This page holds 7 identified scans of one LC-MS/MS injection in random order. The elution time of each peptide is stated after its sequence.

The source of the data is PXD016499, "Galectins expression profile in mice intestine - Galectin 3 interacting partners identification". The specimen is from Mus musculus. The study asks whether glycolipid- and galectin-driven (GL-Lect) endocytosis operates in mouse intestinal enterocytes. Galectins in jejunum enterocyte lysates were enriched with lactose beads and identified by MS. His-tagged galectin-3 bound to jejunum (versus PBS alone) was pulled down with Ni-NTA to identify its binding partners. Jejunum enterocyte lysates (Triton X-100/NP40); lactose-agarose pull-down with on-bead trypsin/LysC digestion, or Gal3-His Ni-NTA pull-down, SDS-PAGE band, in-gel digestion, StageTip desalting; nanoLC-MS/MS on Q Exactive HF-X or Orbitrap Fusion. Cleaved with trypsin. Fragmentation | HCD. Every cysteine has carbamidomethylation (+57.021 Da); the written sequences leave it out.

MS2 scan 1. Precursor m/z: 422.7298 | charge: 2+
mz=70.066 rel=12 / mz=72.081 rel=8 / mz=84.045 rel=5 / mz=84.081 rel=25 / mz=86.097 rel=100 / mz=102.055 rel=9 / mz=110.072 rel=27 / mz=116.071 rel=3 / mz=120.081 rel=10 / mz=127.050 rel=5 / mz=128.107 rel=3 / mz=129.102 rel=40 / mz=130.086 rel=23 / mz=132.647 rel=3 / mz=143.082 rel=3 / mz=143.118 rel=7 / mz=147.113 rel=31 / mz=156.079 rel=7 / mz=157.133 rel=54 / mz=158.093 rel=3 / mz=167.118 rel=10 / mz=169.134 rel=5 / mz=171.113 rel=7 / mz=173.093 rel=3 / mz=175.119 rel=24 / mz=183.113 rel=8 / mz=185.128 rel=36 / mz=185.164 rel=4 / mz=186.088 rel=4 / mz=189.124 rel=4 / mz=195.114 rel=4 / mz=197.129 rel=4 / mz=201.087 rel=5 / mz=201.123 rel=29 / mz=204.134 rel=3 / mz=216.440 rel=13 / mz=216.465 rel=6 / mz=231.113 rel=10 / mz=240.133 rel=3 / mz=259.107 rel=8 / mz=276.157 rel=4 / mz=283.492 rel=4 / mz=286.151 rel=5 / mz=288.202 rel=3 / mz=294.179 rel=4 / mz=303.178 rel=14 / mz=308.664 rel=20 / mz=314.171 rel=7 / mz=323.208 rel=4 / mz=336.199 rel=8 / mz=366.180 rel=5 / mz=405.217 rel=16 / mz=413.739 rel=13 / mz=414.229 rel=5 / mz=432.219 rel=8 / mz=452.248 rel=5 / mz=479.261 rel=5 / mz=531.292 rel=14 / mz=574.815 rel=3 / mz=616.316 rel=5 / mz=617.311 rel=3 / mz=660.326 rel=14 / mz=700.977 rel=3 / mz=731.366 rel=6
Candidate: LAEVEQR
How sure: 99%
Peak labels: 86.097 -> immonium L/I, 157.133 -> a2, 185.128 -> b2, 175.119 -> y1, 303.178 -> y2, 660.326 -> y5, 531.292 -> y4, 167.118 -> b2-H2O, 102.055 -> immonium E, 432.219 -> y3, 72.081 -> immonium V, 314.171 -> b3, 731.366 -> y6, 84.045 -> immonium E-H2O, 201.087 -> int. AE, 286.151 -> y2-NH3, 173.093 -> int. AE-CO, 158.093 -> y1-NH3
Recorded at 23.2 min

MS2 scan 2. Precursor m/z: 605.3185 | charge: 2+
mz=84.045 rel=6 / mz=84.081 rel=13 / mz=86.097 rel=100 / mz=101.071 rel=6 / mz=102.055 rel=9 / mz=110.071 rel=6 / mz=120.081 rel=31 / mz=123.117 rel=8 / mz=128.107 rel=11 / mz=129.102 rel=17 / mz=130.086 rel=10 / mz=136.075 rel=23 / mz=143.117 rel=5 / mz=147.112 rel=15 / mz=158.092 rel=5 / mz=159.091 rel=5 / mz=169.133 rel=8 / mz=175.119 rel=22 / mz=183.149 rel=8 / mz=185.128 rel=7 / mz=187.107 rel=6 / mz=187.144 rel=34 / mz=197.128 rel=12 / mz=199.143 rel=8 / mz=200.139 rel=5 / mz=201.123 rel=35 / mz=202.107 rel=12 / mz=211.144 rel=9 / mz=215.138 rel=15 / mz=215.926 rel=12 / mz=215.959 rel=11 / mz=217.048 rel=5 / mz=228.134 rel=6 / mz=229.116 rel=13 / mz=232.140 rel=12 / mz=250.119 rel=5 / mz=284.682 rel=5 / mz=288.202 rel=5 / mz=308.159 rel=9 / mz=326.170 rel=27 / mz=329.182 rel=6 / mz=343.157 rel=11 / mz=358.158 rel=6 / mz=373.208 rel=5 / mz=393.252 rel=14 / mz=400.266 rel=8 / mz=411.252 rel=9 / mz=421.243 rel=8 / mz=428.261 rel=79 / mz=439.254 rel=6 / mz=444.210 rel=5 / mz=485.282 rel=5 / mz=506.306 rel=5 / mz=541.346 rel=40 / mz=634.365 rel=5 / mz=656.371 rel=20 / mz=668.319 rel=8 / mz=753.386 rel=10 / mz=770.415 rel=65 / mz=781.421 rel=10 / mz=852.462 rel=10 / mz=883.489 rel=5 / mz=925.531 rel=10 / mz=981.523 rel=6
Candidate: DLEAFQFALR
How sure: 99%
Peak labels: 86.097 -> immonium L/I, 201.123 -> a2, 120.081 -> immonium F, 175.119 -> y1, 229.116 -> b2, 852.462 -> y7, 781.421 -> y6, 102.055 -> immonium E, 358.158 -> b3, 101.071 -> immonium Q, 981.523 -> y8, 84.045 -> immonium E-H2O, 506.306 -> y4, 288.202 -> y2, 634.365 -> y5, 158.092 -> y1-NH3
Recorded at 86.4 min

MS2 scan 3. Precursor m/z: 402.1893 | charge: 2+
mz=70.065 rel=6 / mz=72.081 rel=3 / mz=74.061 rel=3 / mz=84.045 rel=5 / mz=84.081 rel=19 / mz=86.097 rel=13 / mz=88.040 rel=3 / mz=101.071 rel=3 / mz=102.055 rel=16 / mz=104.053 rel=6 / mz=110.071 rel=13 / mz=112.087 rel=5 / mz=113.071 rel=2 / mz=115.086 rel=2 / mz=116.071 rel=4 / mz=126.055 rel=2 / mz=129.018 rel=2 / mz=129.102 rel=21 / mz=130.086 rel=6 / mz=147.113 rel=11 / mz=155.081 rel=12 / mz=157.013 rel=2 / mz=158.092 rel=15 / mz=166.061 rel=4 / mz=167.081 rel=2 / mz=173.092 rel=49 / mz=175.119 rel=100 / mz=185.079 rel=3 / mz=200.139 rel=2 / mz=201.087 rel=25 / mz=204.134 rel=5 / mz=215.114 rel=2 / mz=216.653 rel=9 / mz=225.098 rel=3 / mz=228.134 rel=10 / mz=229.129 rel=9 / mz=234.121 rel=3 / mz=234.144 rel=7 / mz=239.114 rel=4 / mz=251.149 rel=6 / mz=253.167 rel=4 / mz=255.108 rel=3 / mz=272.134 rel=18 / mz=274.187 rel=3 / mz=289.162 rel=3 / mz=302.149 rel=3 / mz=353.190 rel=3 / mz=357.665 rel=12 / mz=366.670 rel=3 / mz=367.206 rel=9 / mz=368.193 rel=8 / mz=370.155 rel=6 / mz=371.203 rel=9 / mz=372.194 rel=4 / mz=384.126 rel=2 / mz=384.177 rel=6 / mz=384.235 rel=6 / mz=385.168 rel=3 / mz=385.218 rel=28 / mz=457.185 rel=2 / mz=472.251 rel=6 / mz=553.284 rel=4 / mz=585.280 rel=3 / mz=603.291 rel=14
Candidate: AEMTHSK
How sure: 99%
Peak labels: 173.092 -> a2, 201.087 -> b2, 129.102 -> y1-H2O, 84.081 -> immonium K-NH3, 102.055 -> immonium E, 603.291 -> y5, 110.071 -> immonium H, 357.665 -> y6-H2O++, 147.113 -> y1, 371.203 -> y3, 234.144 -> y2, 104.053 -> immonium M, 472.251 -> y4, 370.155 -> int. MTH, 130.086 -> y1-NH3, 84.045 -> immonium E-H2O, 353.190 -> y3-H2O, 585.280 -> y5-H2O, 74.061 -> immonium T, 302.149 -> y5++, 366.670 -> y6++, 457.185 -> int. MTHS
Recorded at 15.3 min

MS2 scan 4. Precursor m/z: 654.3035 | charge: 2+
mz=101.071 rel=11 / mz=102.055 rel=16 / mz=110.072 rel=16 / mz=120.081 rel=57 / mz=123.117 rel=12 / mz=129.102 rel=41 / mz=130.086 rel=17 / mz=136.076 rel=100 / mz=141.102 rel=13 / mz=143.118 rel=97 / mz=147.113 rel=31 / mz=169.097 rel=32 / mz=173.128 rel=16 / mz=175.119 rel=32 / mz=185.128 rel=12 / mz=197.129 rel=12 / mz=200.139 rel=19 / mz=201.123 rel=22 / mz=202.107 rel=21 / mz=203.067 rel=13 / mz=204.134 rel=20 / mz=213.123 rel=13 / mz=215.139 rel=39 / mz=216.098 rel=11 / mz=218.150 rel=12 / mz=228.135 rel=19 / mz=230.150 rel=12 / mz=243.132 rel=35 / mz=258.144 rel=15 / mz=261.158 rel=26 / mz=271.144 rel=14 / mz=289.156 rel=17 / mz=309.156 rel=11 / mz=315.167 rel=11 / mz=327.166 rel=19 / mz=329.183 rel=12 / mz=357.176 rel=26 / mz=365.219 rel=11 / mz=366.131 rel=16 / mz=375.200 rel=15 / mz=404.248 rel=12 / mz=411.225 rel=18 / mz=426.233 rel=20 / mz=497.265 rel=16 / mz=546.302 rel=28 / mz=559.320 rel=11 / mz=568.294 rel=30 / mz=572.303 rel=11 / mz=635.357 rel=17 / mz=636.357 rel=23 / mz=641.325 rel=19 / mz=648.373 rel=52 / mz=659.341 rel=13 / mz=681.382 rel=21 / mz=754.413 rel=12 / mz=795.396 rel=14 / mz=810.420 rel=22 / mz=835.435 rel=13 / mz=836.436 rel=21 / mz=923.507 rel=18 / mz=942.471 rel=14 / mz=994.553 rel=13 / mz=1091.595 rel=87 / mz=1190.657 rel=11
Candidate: SDYFM[Oxidation]PFSIGK
How sure: 99%
Peak labels: 136.076 -> immonium Y, 120.081 -> immonium F, 648.373 -> y6, 129.102 -> y1-H2O, 147.113 -> y1, 204.134 -> y2, 130.086 -> y1-NH3, 366.131 -> b3, 258.144 -> int. SIG, 942.471 -> y8, 795.396 -> y7, 203.067 -> b2, 404.248 -> y4
Recorded at 73.8 min

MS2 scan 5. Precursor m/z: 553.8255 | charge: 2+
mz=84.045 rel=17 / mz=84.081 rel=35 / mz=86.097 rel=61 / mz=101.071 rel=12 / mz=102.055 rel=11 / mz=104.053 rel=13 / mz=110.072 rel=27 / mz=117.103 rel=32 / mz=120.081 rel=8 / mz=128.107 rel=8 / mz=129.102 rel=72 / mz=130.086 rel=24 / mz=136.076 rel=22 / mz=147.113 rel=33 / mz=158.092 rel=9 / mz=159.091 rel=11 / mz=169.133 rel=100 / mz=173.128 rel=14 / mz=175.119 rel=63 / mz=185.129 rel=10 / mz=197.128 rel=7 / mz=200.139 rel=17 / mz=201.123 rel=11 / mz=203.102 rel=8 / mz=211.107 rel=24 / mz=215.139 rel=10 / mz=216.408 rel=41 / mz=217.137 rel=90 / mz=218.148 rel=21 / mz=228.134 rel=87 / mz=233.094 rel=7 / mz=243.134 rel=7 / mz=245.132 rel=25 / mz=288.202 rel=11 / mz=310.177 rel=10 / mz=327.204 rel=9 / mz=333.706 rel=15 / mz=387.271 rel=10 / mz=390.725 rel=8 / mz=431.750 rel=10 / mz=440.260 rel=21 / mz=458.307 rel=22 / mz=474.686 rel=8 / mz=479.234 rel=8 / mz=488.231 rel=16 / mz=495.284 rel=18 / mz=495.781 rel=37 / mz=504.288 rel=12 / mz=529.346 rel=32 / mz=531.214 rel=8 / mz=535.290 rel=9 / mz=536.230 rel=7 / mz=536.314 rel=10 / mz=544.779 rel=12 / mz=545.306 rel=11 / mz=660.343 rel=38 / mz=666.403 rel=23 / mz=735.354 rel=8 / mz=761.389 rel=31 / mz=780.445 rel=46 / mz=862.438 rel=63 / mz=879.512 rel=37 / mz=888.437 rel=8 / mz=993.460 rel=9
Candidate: VQVNHAAVLR
How sure: 99%
Peak labels: 228.134 -> b2, 175.119 -> y1, 86.097 -> immonium L/I, 780.445 -> y7, 879.512 -> y8, 495.781 -> y9-NH3++, 529.346 -> y5, 110.072 -> immonium H, 211.107 -> b2-NH3, 666.403 -> y6, 458.307 -> y4, 440.260 -> y8++, 84.045 -> immonium Q-NH3, 200.139 -> a2, 333.706 -> y6++, 504.288 -> y9++, 101.071 -> immonium Q, 288.202 -> y2, 545.306 -> precursor-NH3++, 310.177 -> b3-NH3, 431.750 -> y8-NH3++, 387.271 -> y3, 327.204 -> b3, 158.092 -> y1-NH3, 390.725 -> y7++, 479.234 -> int. QVNH
Recorded at 27.3 min

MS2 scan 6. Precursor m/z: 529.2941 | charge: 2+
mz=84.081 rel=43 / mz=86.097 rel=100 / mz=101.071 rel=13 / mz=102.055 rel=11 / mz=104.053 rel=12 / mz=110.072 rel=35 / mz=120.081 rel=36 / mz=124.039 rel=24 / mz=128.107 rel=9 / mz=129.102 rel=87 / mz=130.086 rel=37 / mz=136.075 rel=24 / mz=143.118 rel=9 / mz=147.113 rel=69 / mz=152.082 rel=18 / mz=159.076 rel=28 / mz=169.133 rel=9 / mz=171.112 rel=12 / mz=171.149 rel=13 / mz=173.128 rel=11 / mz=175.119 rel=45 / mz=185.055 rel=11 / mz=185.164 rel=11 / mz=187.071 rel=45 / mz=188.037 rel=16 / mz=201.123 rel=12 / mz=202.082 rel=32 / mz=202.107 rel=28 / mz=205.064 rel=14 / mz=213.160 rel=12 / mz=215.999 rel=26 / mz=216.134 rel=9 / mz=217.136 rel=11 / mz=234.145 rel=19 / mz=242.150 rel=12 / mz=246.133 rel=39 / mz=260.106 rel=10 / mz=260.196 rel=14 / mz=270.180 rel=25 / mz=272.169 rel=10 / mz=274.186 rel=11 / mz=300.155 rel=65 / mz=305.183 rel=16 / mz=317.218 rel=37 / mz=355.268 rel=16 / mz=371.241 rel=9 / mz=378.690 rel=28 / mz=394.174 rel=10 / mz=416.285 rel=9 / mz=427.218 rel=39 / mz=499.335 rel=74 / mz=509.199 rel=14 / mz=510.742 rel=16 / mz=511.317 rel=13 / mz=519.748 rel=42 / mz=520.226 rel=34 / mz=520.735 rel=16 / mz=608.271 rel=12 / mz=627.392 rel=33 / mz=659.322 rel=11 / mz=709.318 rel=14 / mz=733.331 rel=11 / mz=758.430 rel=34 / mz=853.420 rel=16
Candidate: DALMQPVRK
How sure: 99%
Peak labels: 86.097 -> immonium L/I, 129.102 -> y1-H2O, 499.335 -> y4, 147.113 -> y1, 300.155 -> b3, 187.071 -> b2, 84.081 -> immonium K-NH3, 130.086 -> y1-NH3, 758.430 -> y6, 627.392 -> y5, 159.076 -> a2, 101.071 -> immonium Q, 104.053 -> immonium M
Recorded at 29.9 min

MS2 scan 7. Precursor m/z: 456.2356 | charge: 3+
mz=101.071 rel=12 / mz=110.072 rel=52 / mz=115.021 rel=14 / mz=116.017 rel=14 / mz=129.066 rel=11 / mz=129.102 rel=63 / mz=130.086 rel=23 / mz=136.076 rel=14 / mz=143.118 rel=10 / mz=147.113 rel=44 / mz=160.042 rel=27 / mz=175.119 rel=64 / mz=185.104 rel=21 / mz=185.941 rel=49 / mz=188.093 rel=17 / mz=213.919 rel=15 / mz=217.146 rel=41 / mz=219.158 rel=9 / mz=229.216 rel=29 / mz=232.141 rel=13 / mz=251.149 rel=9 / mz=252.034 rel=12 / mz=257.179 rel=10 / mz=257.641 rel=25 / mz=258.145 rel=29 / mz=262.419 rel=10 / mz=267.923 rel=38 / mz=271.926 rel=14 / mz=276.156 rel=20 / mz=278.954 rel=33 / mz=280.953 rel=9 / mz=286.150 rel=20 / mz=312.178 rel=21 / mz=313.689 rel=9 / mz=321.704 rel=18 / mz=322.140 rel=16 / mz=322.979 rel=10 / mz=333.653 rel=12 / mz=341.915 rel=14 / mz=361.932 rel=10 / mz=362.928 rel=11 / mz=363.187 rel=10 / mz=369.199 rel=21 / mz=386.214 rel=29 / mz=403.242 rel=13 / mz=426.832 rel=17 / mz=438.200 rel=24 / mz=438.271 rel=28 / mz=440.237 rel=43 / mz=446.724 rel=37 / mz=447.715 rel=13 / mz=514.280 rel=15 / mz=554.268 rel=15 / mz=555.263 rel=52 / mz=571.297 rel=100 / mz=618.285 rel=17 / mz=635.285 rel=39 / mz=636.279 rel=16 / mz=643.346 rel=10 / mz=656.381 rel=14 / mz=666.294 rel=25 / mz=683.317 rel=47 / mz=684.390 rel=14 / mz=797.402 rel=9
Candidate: RGTAQGLQDAHGR
How sure: 99%
Peak labels: 571.297 -> b6, 175.119 -> y1, 110.072 -> immonium H, 555.263 -> y5, 683.317 -> y6, 440.237 -> y4, 386.214 -> b4, 257.641 -> b5++, 666.294 -> y6-NH3, 369.199 -> y3, 185.104 -> y3++, 286.150 -> b6++, 514.280 -> b5, 554.268 -> b6-NH3, 656.381 -> a7, 684.390 -> b7, 232.141 -> y2, 333.653 -> y6-NH3++, 101.071 -> immonium Q
Recorded at 17.1 min